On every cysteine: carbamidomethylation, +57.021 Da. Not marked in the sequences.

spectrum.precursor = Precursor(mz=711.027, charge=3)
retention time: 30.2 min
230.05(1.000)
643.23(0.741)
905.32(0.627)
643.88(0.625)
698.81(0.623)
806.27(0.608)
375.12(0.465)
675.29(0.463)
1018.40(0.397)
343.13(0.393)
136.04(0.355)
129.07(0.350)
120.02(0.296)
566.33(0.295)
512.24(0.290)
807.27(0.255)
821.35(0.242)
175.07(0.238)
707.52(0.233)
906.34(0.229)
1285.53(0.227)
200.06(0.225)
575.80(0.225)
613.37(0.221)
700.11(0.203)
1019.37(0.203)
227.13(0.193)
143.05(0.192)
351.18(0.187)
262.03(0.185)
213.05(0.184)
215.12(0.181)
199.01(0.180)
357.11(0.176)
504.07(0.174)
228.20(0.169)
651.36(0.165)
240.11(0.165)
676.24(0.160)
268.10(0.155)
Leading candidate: DNIM(+15.99)NIEPGILVMYHSIR
Confidence: 99%
Modified residues: oxidation on M4; Monoisotopic mass: 2130.0602 Da; Matched intensity: 67%; Species: Drosophila melanogaster
Ions assigned:
175.07 → y1
375.12 → y3
512.24 → y4
675.29 → y5
806.27 → y6
905.32 → y7
1018.40 → y8
566.33 → y9(2+)
1285.53 → y11
643.23 → y11(2+)
821.35 → y14(2+)
230.05 → b2
343.13 → b3
357.11 → y3-H2O
698.81 → y12-H2O(2+)
213.05 → b2-NH3
700.11 → b6-NH3
136.04 → Y immonium
676.24 → y5 isotope
807.27 → y6 isotope
906.34 → y7 isotope
1019.37 → y8 isotope

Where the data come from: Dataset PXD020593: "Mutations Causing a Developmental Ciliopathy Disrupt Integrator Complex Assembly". Species in the dataset: Drosophila melanogaster and Homo sapiens. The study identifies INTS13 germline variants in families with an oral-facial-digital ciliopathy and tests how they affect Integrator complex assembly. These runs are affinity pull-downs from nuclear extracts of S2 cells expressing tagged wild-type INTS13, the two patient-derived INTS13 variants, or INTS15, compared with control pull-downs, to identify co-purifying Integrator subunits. The sample: strain: S2. Digested with trypsin. Instrument = Orbitrap Fusion. MS2 resolution: low (0.5 m/z tolerance).